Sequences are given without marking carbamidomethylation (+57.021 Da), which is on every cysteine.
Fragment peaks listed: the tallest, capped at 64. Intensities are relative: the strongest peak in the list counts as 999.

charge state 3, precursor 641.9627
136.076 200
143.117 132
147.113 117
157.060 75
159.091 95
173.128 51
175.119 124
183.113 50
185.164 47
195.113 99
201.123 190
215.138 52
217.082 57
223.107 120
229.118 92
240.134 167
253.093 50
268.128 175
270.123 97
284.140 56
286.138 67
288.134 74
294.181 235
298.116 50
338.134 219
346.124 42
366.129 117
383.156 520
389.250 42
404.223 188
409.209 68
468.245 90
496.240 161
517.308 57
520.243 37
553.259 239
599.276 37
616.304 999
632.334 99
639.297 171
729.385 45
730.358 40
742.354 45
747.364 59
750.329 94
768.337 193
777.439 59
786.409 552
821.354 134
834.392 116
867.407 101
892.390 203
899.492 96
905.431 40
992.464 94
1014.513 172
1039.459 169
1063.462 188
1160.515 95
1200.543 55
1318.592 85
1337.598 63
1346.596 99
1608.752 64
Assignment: EWTGLHDAFVETEDFK
Posterior probability: 99%
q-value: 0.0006; Source protein: Sphingomyelin phosphodiesterase 2 (Smpd2, O70572); Taxon: Mus musculus; Precursor neutral mass: 1922.866 Da; Stretches of unproven order: E1-W2, T3-L5, D7-F9, T12-E13
Explained peaks:
- 147.11: y1
- 159.09: Imm-W
- 288.13: a2
- 294.18: y2
- 298.12: b2-H2O
- 346.12: internal-TED
- 409.21: y3
- 520.24: y4-H2O
- 639.30: y5
- 750.33: y6-H2O
- 768.34: y6
- 821.35: b7-H2O
- 867.41: y7
- 892.39: b8-H2O
- 1039.46: b9-H2O
- 1200.54: y10
- 1337.60: y11
- 1608.75: y14

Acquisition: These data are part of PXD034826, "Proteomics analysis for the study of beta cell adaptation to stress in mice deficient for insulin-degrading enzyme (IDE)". The sample was taken from Mus musculus. Sample conditions: strain: NOD; material: pancreatic islets. The proteins underwent trypsin digestion. Mass spectrometer used: timsTOF. The software merged each recognised isotope cluster into one peak at charge 1.